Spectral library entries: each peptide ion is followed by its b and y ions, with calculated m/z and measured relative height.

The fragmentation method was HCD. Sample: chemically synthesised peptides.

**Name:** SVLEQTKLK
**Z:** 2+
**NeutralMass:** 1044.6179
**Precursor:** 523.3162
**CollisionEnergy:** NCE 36
147.113|150 y1
187.108|800 b2
260.197|150 y2
300.192|125 b3
388.292|175 y3
429.234|25 b4
430.266|250 y7(2+)
489.340|275 y4
617.398|400 y5
746.441|700 y6
859.525|1000 y7
//

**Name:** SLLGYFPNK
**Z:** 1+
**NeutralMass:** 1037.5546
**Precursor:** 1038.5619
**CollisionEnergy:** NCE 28
261.156|50 y2
358.208|1000 y3
371.229|40 b4
505.277|410 y4
534.292|110 b5
681.361|60 b6
725.362|140 y6
838.446|130 y7
//

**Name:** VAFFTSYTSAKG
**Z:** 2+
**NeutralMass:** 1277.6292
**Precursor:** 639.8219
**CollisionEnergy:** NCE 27
171.113|800 b2
204.134|120 y2
275.171|60 y3
318.181|550 b3
362.203|130 y4
407.701|10 y8(2+)
463.251|160 y5
465.250|50 b4
481.235|40 y9(2+)
554.769|190 y10(2+)
566.297|30 b5
626.314|160 y6
713.346|420 y7
814.394|1000 y8
961.463|750 y9
1108.531|660 y10
1179.568|240 y11
//

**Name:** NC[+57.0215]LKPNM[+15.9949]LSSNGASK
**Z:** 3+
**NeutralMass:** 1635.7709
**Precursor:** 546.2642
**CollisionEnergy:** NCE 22
234.145|20 y2
275.081|330 b2
325.659|20 y7(2+)
362.203|20 y4
382.201|20 y8(2+)
388.165|60 b3
437.699|210 b7(2+)
455.719|30 y9(2+)
476.246|30 y5
494.241|90 b8(2+)
537.757|50 b9(2+)
561.266|160 y11(2+)
563.278|150 y6
625.314|210 y12(2+)
650.310|430 y7
681.856|1000 y13(2+)
727.356|20 b6
761.871|150 y14(2+)
763.394|170 y8
874.391|40 b7
1121.526|40 y11
//

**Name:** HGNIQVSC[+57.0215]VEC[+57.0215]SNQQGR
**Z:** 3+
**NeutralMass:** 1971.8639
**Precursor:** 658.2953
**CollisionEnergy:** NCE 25
175.119|65 y1
232.140|387 y2
275.640|194 b5(2+)
309.131|32 b3
325.174|452 b6(2+)
345.170|32 y6(2+)
360.199|290 y3
368.690|194 b7(2+)
422.215|161 b4
425.185|290 y7(2+)
448.706|97 b8(2+)
488.258|161 y4
489.707|65 y8(2+)
498.240|129 b9(2+)
539.241|65 y9(2+)
550.273|613 b5
562.761|129 b10(2+)
602.300|323 y5
619.256|65 y10(2+)
649.342|774 b6
662.772|65 y11(2+)
689.333|613 y6
736.374|258 b7
807.343|97 b14(2+)
849.363|1000 y7
871.373|32 b15(2+)
896.404|516 b8
978.406|839 y8
995.473|355 b9
1077.474|258 y9
1124.515|290 b10
1237.505|97 y10
1284.546|32 b11
1324.537|65 y11
//

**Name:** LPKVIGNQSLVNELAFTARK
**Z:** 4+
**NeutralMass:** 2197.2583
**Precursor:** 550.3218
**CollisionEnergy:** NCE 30
147.113|140 y1
211.144|120 b2
311.687|100 y5(2+)
347.206|80 y6(2+)
374.251|70 y3
403.748|80 y7(2+)
421.247|70 y11(3+)
425.761|60 b8(2+)
450.258|40 y12(3+)
468.269|70 y8(2+)
469.277|90 b9(2+)
475.299|260 y4
525.291|460 y9(2+)
549.965|50 y15(3+)
574.825|980 y10(2+)
622.367|500 y5
631.367|460 y11(2+)
632.375|90 b12(2+)
674.883|1000 y12(2+)
693.404|660 y6
695.732|230 y19(3+)
696.896|80 b13(2+)
722.456|170 b7
738.912|80 y13(2+)
806.488|320 y7
824.444|110 y15(2+)
850.515|70 b8
935.531|150 y8
937.547|150 b9
948.533|160 b18(2+)
1049.574|240 y9
1148.642|110 y10
//

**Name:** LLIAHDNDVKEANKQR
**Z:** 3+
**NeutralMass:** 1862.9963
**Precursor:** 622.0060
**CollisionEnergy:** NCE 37
175.119|280 y1
227.175|800 b2
303.178|90 y2
340.259|60 b3
431.272|130 y3
437.249|230 y7(2+)
486.783|360 y8(2+)
545.315|220 y4
601.318|190 y10(2+)
616.353|690 y5
658.831|410 y11(2+)
727.361|840 y12(2+)
745.395|1000 y6
762.879|600 y13(2+)
819.421|330 y14(2+)
873.490|440 y7
892.452|290 b8
972.559|260 y8
1087.585|60 y9
1201.628|260 y10
1316.655|270 y11
//

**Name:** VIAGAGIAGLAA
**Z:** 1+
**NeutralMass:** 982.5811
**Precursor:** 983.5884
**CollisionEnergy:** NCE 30
161.092|70 y2
213.160|150 b2
284.197|190 b3
341.218|320 b4
412.255|460 b5
469.277|1000 b6
582.361|610 b7
653.398|270 b8
710.420|490 b9
823.504|150 b10
//